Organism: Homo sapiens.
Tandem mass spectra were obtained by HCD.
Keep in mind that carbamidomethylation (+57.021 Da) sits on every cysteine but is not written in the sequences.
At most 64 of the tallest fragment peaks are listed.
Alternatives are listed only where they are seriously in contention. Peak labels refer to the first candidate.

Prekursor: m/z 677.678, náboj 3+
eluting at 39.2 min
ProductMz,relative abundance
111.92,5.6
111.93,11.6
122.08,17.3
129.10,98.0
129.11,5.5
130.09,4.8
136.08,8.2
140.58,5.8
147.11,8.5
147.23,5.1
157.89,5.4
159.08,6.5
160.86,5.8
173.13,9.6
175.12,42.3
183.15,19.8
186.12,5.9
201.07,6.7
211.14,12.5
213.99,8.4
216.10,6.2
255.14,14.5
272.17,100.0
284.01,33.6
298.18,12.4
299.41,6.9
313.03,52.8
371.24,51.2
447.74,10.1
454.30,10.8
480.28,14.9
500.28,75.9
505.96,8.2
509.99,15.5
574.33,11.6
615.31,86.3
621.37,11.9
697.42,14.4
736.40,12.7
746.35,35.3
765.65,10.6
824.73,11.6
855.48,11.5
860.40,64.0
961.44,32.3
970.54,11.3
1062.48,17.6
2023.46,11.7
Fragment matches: 175.12 (y1), 272.17 (y2), 371.24 (y3), 186.12 (y3++), 500.28 (y4), 615.31 (y5), 746.35 (y6), 860.40 (y7), 961.44 (y8), 1062.48 (y9), 697.42 (b7), 255.14 (y2-NH3), 480.28 (b5-NH3), 159.08 (int SA), 183.15 (int PL-CO), 211.14 (int PL), 216.10 (int NT), 298.18 (int PLS)
Peptide candidates:
- KAPLSTVSANTTNMDEVPR	99%
PTMs: none; Chemical formula: C84H143N25O31S; Matched intensity: 58%; Protein: Low density lipoprotein receptor adapter protein 1 (LDLRAP1, Q5SW96); Protein positions: 220-238; Species: Homo sapiens; Measured neutral mass: 2030.012 Da; Order not shown by the fragments: K1-V7, S8-N10